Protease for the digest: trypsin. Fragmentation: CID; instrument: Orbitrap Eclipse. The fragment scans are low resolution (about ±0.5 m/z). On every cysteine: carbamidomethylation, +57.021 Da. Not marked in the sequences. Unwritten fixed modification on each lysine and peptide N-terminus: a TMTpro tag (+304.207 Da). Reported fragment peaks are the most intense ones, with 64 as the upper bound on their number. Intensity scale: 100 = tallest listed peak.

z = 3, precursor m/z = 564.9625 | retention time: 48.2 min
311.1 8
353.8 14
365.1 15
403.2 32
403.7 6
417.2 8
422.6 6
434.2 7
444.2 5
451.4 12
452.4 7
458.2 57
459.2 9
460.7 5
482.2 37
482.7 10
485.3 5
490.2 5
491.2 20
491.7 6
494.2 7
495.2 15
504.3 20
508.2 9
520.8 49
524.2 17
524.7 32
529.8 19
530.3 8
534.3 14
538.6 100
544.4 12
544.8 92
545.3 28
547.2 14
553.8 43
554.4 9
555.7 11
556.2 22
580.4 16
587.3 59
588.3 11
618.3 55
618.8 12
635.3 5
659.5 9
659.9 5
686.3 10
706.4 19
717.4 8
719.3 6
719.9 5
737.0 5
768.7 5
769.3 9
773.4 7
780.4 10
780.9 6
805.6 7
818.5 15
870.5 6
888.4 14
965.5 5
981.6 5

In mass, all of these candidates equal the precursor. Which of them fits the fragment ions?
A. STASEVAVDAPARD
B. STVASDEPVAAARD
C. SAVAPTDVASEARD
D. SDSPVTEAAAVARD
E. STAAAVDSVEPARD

It's E: STAAAVDSVEPARD. b and y ion matches: 2 for A, 1 for B, 4 for C, 3 for D and 12 for E.

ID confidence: 99%
Marked peaks: 458.2 [y4]; 459.2 [y4 isotope]; 460.7 [b7^2+]; 494.2 [y9^2+]; 504.3 [b8^2+]; 529.8 [y10^2+]; 544.8 [b9-H2O^2+]; 553.8 [b9^2+]; 587.3 [y5]; 588.3 [y5 isotope]; 618.3 [b10^2+]; 635.3 [b4]; 686.3 [y6]; 706.4 [b5]; 773.4 [y7]; 780.4 [b13^2+]; 805.6 [b6]; 870.5 [y8-H2O]; 888.4 [y8]